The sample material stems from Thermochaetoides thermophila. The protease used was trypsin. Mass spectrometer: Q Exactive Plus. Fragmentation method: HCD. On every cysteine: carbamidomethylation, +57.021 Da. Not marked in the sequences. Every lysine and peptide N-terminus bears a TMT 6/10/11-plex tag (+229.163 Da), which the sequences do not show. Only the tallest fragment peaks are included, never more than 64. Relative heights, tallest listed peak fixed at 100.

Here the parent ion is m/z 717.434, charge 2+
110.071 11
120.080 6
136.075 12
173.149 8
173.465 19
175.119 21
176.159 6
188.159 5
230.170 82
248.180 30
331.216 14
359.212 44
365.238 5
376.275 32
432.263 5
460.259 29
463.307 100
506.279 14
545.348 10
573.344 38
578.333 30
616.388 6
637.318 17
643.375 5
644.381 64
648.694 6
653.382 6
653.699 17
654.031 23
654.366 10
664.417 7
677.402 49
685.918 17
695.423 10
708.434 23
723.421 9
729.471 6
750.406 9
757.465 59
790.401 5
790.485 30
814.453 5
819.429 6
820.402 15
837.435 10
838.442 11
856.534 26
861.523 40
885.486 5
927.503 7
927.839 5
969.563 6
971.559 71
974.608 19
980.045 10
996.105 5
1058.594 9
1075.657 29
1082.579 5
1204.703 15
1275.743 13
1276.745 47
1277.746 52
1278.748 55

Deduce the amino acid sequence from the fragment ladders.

With a charge of 2+, the precursor at m/z 717.434 amounts to 1432.853 Da as a neutral molecule.

Series: y; read from: C-terminus; start: water plus a proton (19.018):
y1 376.275: +357.257 = K(+229.16)
y2 463.307: +87.032 = S
y3 578.333: +115.026 = D
y4 677.402: +99.069 = V
y5 790.485: +113.083 = L/I
y6 861.523: +71.038 = A
y7 974.608: +113.085 = L/I
y8 1075.657: +101.049 = T
Subtract the last y ion from the whole peptide (MH+): 358.20 = E with the terminal +229.16

b ions in order from the N-terminus, measured from a proton (1.007):
b1 359.212: +358.205 = E with the terminal +229.16
b2 460.259: +101.047 = T
b3 573.344: +113.085 = L/I
b4 644.381: +71.037 = A
b5 757.465: +113.084 = L/I
b6 856.534: +99.069 = V
b7 971.559: +115.025 = D
b8 1058.594: +87.035 = S
From: last b ion; to: whole peptide (MH+ - H2O); difference: 357.26 = K(+229.16)

The spectrum is assigned to ETLAIVDSK, calculated mass 1432.854 Da. The steps do not tell L from I, so the letters chosen there are not shown by the ladders.

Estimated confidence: 99%
Identified fragments: 230.170 [tag ion]; 331.216 [a1]; 359.212 [b1]; 376.275 [y1]; 432.263 [a2]; 460.259 [b2]; 463.307 [y2]; 545.348 [a3]; 573.344 [b3]; 578.333 [y3]; 616.388 [a4]; 644.381 [b4]; 677.402 [y4]; 708.434 [precursor-H2O^2]; 729.471 [a5]; 757.465 [b5]; 790.485 [y5]; 856.534 [b6]; 861.523 [y6]; 971.559 [b7]; 974.608 [y7]; 1058.594 [b8]; 1075.657 [y8]